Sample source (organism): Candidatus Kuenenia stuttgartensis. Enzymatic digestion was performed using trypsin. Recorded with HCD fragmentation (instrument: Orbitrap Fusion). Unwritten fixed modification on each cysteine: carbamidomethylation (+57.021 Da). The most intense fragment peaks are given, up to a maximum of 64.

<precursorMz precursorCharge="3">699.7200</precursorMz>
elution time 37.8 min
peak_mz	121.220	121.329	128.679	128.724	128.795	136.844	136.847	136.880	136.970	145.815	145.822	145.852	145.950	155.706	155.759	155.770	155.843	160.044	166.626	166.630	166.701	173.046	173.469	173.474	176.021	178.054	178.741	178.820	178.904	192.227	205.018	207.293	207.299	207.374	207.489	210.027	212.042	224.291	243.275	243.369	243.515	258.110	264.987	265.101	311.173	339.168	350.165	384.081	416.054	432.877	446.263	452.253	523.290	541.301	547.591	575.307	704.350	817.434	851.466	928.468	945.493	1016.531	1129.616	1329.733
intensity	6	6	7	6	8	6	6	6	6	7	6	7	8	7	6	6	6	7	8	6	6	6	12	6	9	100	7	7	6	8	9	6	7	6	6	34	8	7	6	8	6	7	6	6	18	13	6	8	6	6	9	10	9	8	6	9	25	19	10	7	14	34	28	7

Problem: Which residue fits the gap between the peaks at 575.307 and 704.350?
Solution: For a gap of 129.043, the match is glutamate (E), with residue mass 129.043.

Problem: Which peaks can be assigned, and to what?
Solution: b3 at 258.110, b4-H2O at 339.168, y4 at 446.263, b5-H2O at 452.253, b6-H2O at 523.290, b6 at 541.301, y5 at 575.307, y6 at 704.350, y7 at 817.434, b9-H2O at 851.466, y8-NH3 at 928.468, y8 at 945.493, y9 at 1016.531, y10 at 1129.616, y12 at 1329.733

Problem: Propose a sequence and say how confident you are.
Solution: EGAVLAVQTVIAQIEEGEIK, probability 0.99

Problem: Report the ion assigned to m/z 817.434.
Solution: Peak m/z 817.434 -> y7: the last 7 residues (IEEGEIK), charge 1+.

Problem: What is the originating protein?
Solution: Dihydrolipoamide acetyltransferase component of pyruvate dehydrogenase complex (sucB, Q1Q664, Kuenenia stuttgartiensis), residues 63 to 82.

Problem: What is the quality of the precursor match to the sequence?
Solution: m/z (calc) = 699.7194; error = +0.8 ppm.